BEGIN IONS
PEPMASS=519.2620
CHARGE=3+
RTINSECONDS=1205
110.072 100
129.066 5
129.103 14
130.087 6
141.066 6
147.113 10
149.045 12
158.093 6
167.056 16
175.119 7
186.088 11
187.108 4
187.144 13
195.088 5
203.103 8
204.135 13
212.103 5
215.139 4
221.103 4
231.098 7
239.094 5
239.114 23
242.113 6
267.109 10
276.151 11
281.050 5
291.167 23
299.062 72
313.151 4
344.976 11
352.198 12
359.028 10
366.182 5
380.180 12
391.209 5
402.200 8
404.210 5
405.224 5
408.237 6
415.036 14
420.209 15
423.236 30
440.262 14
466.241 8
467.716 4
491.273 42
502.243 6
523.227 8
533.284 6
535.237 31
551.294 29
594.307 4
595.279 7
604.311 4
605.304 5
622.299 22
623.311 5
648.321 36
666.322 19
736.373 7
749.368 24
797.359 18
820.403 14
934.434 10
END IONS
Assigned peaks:
| m/z | ion |
|---|---|
| 147.113 | y1 +K |
| 204.135 | y2 +G |
| 291.167 | y3 +S |
| 420.209 | y4 +E |
| 535.237 | y5 +D |
| 648.321 | y6 +L |
| 749.368 | y7 +T |
| 820.403 | y8 +A |
| 239.114 | b2 +HT |
| 352.198 | b3 +I |
| 423.236 | b4 +A |
| 551.294 | b5 +Q |
| 276.151 | b5^2+ |
| 736.373 | b7 +AN |
| 404.210 | b8^2+ +A |
| 129.103 | y1-18 |
| 130.087 | y1-17 |
| 187.108 | y2-17 |
| 402.200 | y4-18 |
| 366.182 | y7-18^2+ |
| 221.103 | b2-18 |
| 405.224 | b4-18 |
| 533.284 | b5-18 |
| 605.304 | b6-17 |
| 158.093 | int AN-28 |
| 186.088 | int AN |
| 187.144 | int TI-28 |
| 215.139 | int TI |
| 110.072 | Imm-H |
Peptide call: HTIAQANATLDESGK
Estimated probability: 99%
Formula: C64H106N20O25; Precursor error: +0.2 ppm; Backbone bonds with an ion: 12 of 14; Source protein: DNA-directed RNA polymerase subunit beta (rpoB, A1B015); Organism: Paracoccus denitrificans; Observed mass: 1554.764 Da
Probable second peptide in the scan: HEQGAVHMAEGYAR, 3+, precursor 519.24. Ions: y1 175.119, b2 267.109, y4 466.241, b5 523.227, b6 622.299, y6 666.322, y7 797.359

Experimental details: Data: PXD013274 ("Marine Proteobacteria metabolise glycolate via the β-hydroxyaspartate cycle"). Sample organism: Paracoccus denitrificans PD1222. Experimental condition: strain: PD1222; material: cells; time: mid-exponential phase; extract: SDS lysate, tryptic peptides (SP3). Proteins were subjected to digestion with trypsin. These spectra were measured on Q Exactive.